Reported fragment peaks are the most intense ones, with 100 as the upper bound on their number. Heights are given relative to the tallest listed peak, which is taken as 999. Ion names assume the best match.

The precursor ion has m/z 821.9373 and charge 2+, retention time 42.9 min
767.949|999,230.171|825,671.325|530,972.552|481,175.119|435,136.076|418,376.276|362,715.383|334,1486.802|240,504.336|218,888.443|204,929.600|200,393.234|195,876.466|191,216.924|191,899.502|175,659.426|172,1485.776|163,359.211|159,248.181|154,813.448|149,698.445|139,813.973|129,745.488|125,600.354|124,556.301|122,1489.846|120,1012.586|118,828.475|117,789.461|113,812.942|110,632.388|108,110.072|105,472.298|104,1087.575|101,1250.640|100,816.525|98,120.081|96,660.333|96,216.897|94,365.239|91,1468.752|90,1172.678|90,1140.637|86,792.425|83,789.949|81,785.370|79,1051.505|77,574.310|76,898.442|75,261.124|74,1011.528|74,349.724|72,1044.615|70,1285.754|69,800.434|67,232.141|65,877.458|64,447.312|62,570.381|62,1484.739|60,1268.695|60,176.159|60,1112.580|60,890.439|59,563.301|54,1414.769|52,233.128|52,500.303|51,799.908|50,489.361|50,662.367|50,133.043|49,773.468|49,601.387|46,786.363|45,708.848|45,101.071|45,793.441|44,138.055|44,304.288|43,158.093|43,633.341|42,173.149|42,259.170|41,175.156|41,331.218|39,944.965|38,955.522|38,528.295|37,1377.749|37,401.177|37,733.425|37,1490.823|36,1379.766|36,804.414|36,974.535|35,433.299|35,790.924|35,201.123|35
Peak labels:
mz,ion
101.071,Imm-Q
136.076,Imm-Y
158.093,y1-NH3
175.119,y1
230.171,intact tag
365.239,a1
393.234,b1
401.177,y3-NH3
528.295,a2
556.301,b2
671.325,b3
785.370,b4
812.942,p-H2O²⁺
813.448,p-H2O²⁺ 13C
898.442,b5
955.522,y8-NH3
972.552,y8
1011.528,b6
1087.575,y9
1112.580,b7
1250.640,y10
1468.752,b10
Possible sequences: {"[+229.1629]-YYN[+0.9840]NLLTIQDR": "99%"}
Modified residues: a TMT 6/10/11-plex tag on the N-terminus and deamidation on N3
Error: +2.1 ppm
Backbone bonds with an ion: 8 of 10
Protein: ST8 alpha-N-acetyl-neuraminide alpha-2,8-sialyltransferase 3 (St8sia3, G3V8D0)
Residues: 218-228
Neutral mass: 1641.860 Da
Order not shown by the fragments: I8-D10

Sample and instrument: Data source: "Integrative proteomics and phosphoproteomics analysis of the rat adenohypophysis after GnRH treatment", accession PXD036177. The sample is from Rattus norvegicus. Sample details: material: adenohypophysis; multiplexed conditions: negative control and GnRH (gonadorelin) treated. Cleavage enzyme: trypsin. MS instrument: Q Exactive HF | fragmentation: HCD.